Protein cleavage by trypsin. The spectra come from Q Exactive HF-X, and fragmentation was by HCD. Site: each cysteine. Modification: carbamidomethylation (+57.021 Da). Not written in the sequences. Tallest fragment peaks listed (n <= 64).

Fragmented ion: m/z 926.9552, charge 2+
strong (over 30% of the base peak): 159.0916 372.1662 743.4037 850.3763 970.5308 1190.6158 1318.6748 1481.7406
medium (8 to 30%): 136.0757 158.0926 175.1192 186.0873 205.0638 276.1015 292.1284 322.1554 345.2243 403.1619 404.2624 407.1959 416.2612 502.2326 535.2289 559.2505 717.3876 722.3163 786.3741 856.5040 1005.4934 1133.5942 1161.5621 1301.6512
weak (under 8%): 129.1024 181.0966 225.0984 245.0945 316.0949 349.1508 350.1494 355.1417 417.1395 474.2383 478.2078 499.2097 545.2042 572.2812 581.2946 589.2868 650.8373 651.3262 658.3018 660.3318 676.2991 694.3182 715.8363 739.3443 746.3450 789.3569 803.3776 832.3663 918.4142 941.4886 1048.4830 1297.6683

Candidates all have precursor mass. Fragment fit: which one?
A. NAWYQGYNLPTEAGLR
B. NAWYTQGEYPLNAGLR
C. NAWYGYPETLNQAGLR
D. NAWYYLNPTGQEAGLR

It is A, NAWYQGYNLPTEAGLR.

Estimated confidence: 0.99
Fragment matches: 136.0757 (immonium Y), 158.0926 (a2), 159.0916 (immonium W), 175.1192 (y1), 186.0873 (b2), 292.1284 (int. YQ), 322.1554 (int. WY-CO), 345.2243 (y3), 349.1508 (int. YQG), 350.1494 (int. WY), 355.1417 (b3-NH3), 372.1662 (b3), 416.2612 (y4), 478.2078 (int. WYQ), 535.2289 (b4), 650.8373 (y12-H2O++), 651.3262 (y12-NH3++), 743.4037 (y7), 970.5308 (y9), 1133.5942 (y10), 1190.6158 (y11), 1301.6512 (y12-NH3), 1318.6748 (y12), 1481.7406 (y13)